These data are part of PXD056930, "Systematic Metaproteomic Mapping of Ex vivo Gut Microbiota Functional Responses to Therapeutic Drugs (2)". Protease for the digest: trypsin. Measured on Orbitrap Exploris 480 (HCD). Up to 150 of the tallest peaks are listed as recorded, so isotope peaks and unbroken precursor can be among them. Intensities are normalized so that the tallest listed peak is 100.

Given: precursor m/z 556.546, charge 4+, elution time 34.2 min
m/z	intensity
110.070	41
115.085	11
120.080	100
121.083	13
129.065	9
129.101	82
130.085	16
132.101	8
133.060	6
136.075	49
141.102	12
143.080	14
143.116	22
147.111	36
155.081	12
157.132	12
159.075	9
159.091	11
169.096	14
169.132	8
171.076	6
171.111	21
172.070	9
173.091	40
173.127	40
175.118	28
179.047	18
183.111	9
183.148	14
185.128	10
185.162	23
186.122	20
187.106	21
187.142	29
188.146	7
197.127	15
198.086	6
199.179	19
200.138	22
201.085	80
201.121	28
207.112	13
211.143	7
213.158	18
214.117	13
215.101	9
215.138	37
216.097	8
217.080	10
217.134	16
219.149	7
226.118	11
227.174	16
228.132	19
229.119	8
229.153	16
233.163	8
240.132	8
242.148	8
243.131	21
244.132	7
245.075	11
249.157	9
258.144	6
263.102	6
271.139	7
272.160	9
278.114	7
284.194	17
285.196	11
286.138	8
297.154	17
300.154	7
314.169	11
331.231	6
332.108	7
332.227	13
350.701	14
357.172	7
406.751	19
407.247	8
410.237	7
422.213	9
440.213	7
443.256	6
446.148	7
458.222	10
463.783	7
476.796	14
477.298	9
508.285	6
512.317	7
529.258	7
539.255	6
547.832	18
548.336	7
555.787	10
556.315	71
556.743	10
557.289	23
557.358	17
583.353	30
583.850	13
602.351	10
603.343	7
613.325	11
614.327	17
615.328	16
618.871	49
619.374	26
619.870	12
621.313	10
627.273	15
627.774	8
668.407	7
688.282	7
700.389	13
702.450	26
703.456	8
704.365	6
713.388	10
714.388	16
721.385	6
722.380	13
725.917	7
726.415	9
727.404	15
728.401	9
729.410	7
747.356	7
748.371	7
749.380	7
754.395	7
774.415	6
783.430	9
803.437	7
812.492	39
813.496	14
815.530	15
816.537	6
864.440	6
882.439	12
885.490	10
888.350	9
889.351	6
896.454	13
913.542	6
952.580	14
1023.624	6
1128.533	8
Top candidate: AELENTDDVAAAAHLGTVIGKK
Certainty: confident
Runners-up: none in contention
Molecular formula: C95H159N27O34 | Theoretical neutral mass: 2222.1543 Da | Matched intensity: 31% | Bond coverage: 14 of 21 | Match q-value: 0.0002 | Measured neutral mass: 2222.155 Da | Order not shown by the fragments: A1-E2, E4-T6, G16-I19, G20-K21
Fragment assignments: imm H = 110.070, y1-H2O = 129.101, y1-NH3 = 130.085, y1 = 147.111, a2 = 173.091, b2 = 201.085, internal AAA = 214.117, internal GTV-H2O = 240.132, internal VAA = 242.148, internal GTV = 258.144, internal LGT = 272.160, internal DVA = 286.138, b3 = 314.169, internal TDD = 332.108, y3 = 332.227, internal LEN = 357.172, internal NTDD = 446.148, internal LENT = 458.222, y9++ = 476.796, y9++ isotope = 477.298, y10++ = 512.317, y11++ = 547.832, y11++ isotope = 548.336, y12++ = 583.353, y12++ isotope = 583.850, y13++ = 618.871, y13++ isotope = 619.374, y13++ 2nd isotope = 619.870, y14++ = 668.407, y7 = 702.450, y7 isotope = 703.456, y15++ = 725.917, y15++ isotope = 726.415, y16++ = 783.430, y8 = 815.530, y8 isotope = 816.537, b8 = 888.350, b8 isotope = 889.351, y9 = 952.580, y10 = 1023.624